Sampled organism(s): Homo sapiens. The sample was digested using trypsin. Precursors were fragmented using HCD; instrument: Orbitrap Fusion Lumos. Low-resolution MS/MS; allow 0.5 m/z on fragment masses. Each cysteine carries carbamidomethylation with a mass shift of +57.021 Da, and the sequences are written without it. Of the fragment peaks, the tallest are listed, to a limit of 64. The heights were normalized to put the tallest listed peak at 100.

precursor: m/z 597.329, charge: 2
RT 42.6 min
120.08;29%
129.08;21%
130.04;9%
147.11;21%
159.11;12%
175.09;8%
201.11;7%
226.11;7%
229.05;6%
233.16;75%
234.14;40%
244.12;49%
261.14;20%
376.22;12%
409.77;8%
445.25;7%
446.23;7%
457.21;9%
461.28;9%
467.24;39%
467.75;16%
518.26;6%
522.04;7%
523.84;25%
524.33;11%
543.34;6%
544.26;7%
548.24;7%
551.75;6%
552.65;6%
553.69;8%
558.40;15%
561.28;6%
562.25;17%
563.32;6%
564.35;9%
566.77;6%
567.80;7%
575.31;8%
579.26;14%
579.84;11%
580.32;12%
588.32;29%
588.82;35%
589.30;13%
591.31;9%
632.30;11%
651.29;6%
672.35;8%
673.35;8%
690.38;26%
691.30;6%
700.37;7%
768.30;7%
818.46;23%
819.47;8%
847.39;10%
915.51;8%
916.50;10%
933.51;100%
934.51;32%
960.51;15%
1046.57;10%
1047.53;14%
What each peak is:
933.51 → y8
233.16 → a2
234.14 → y2
467.24 → y8(2+)
934.51 → y8 13C
588.32 → precursor-18(2+)
690.38 → y6
523.84 → y9(2+)
818.46 → y7
147.11 → y1
129.08 → y1-18
261.14 → b2
562.25 → y5
960.51 → b8
1047.53 → b9
376.22 → b3
632.30 → b5
916.50 → y8-17
847.39 → b7
1046.57 → y9
461.28 → y4
672.35 → y6-18
409.77 → y7(2+)
915.51 → y8-18
544.26 → y5-18
691.30 → y6 13C
563.32 → y5 13C
Interpretation: FIDKQTNLSK
ID confidence: 99%
Mods: none
Molecular formula: C53H88N14O17
Calculated mass: 1192.6452 Da
Bonds covered: 9 of 9
Order not fixed by the main ion series: none